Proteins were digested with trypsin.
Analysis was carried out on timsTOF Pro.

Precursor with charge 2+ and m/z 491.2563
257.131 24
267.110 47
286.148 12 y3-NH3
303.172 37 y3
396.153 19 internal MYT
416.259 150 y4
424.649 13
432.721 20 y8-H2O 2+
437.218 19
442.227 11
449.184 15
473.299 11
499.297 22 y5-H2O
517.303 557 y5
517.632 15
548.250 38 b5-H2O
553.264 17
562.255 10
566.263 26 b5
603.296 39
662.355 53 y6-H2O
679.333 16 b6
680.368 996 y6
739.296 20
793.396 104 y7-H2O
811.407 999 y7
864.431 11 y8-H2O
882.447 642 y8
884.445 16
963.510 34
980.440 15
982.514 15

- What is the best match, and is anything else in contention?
  VAMYTIAGR
Certainty: firm, 99%

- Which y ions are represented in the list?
  y3, y4, y5, y6, y7 and y8.

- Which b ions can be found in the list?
  b5 and b6.

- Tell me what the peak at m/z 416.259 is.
  It is y4 at m/z 416.259: the last 4 residues (IAGR), charge 1+.

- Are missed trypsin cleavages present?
  No site was missed.